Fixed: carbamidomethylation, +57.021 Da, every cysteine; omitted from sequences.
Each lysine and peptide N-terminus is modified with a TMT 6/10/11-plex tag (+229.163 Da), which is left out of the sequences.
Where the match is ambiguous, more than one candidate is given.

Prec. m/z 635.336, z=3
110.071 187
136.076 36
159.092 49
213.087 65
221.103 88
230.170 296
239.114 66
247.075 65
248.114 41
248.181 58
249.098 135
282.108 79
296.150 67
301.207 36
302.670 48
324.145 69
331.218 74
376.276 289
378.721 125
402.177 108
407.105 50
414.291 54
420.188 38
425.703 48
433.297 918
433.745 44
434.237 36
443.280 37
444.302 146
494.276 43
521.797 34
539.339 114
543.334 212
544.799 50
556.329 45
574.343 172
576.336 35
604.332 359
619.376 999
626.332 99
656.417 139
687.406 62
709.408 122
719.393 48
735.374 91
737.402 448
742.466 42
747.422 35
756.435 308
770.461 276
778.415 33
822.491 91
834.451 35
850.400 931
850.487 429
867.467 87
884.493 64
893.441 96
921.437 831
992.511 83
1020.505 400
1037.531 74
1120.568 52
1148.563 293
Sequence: TLCMDAVQHWGK
Assignment confidence: near certain
Modified residues: only the fixed ones | Theoretical neutral mass: 1902.9850 Da | Bonds covered: 11 of 11 | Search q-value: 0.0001 | Protein: Sucrase-isomaltase, intestinal (Mgam, A0A571BF69) | Organism: Mus musculus | Observed mass: 1902.986 Da | Residues whose order the peaks leave open: none
Annotation: 619.376 [y(3)+] | 850.400 [b(5)+] | 433.297 [y(2)+] | 921.437 [b(6)+] | 1020.505 [b(7)+] | 604.332 [b(3)+] | 756.435 [y(4)+] | 230.170 [cleaved tag] | 1148.563 [b(8)+] | 376.276 [y(1)+] | 110.071 [Imm-H] | 444.302 [b(2)+] | 378.721 [y(4)++] | 893.441 [a(6)+] | 735.374 [b(4)+] | 867.467 [y(5)-NH3+] | 992.511 [a(7)+] | 331.218 [b(1)+] | 324.145 [int(HW)] | 296.150 [int(HW-CO)] | 247.075 [int(MD)] | 884.493 [y(5)+] | 1120.568 [a(8)+] | 407.105 [int(CMD)] | 159.092 [Imm-W] | 434.237 [y(5)-NH3++] | 576.336 [a(3)+]

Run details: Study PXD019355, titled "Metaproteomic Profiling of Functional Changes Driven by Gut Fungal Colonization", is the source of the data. Sampled organism(s): Mus musculus. Sample details: material: jejunal tissue. Peptides were generated by digestion with trypsin. The fragmentation method was HCD, and the measurements were made on Orbitrap Fusion Lumos.